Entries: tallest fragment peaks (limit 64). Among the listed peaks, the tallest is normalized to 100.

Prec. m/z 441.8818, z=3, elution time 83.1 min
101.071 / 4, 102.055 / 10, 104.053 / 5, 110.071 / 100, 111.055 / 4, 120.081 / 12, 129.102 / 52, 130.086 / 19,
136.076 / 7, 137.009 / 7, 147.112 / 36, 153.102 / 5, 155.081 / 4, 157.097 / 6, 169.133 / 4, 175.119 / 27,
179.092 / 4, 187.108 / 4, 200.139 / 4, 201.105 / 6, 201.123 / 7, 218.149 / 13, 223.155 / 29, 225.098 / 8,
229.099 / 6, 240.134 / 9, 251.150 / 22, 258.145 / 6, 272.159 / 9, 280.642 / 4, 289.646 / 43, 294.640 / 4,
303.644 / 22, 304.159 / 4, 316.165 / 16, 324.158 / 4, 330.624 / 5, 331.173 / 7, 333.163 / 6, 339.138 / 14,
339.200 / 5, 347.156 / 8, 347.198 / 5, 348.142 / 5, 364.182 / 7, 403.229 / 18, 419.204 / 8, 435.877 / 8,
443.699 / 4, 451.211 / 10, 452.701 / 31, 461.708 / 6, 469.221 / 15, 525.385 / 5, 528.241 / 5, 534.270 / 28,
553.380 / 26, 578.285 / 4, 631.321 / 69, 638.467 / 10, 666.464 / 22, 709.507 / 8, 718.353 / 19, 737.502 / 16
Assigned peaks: 110.071 [imm. H] | 631.321 [y5] | 223.155 [a2] | 534.270 [y4] | 175.119 [y1] | 303.644 [b5^2+] | 251.150 [b2] | 718.353 [y6] | 403.229 [y3] | 316.165 [y5^2+] | 469.221 [b4] | 451.211 [b4-H2O] | 102.055 [imm. E] | 347.156 [b6^2+] | 435.877 [precursor-H2O^3+] | 419.204 [y7-H2O^2+] | 225.098 [int SH] | 364.182 [b3-H2O] | 201.105 [int PM-CO] | 229.099 [int PM] | 104.053 [imm. M] | 528.241 [y9-H2O^2+] | 294.640 [b5-H2O^2+] | 304.159 [y2]
Candidate: HIMSHSPMVER
Chance of being right: 99%
Mass error: +0.9 ppm | Precursor neutral mass: 1322.624 Da

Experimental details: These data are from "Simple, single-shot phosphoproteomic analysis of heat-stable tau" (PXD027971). Species in the dataset: Macaca mulatta and Rattus norvegicus. The sample: material: dorsolateral prefrontal cortex; time: 28.6 years of age; age group: aged; extract: heat-stable fraction, total lysate (unenriched). The peptides come from proteins digested with trypsin. Instrument = Q Exactive.